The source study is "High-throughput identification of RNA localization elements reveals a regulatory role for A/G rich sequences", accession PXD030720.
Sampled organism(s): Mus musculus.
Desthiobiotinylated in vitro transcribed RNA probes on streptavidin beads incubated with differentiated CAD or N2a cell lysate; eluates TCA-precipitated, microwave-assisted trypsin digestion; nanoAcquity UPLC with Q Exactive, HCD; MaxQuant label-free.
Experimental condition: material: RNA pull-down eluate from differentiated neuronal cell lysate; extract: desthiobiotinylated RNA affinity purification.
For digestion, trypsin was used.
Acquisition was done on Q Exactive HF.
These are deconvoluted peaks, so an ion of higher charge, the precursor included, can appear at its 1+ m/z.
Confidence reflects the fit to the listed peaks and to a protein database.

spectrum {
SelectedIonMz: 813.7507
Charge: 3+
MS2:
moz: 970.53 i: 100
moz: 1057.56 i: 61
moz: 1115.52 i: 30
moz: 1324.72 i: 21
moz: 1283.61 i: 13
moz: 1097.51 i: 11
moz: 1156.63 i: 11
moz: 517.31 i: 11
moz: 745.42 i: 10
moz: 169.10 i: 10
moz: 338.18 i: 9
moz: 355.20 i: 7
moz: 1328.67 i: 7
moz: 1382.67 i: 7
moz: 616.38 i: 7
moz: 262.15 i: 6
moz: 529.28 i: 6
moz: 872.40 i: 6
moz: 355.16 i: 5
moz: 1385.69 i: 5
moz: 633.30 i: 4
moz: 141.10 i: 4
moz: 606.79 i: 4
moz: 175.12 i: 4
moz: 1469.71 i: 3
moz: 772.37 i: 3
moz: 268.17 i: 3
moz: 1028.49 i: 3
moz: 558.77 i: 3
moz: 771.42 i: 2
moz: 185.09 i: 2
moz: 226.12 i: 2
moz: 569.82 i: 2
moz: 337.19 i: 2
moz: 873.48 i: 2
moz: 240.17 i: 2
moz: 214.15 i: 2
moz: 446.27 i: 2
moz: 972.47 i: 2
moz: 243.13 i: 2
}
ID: KLEQEEDVGSPAVSPQEVAALSR [secure]
PTMs: none
Molecular formula: C103H171N29O39
Calculated monoisotopic mass: 2438.2289 Da
Error: +0.6 ppm
Explained intensity: 91%
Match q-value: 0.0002
Source protein: Probable ATP-dependent RNA helicase DHX34 (Dhx34, Q9DBV3)
Protein positions: 966-988
Taxon: Mus musculus
Precursor neutral mass: 2438.230 Da
Labelled peaks: 141.10 internal PA-CO; 169.10 internal PA; 175.12 y1; 185.09 internal SP; 226.12 internal PQ; 243.13 internal LE; 262.15 y2; 268.17 internal PAV; 355.16 internal PQE; 355.20 internal SPAV; 446.27 y4; 517.31 y5; 529.28 y10 2+; 569.82 y11-H2O 2+; 606.79 b11 2+; 616.38 y6; 633.30 b12-H2O 2+; 745.42 y7; 872.40 b7; 873.48 y8; 970.53 y9; 1028.49 b9; 1057.56 y10; 1097.51 b10-H2O; 1115.52 b10; 1156.63 y11; 1283.61 b12; 1324.72 y13; 1382.67 b13; 1469.71 b14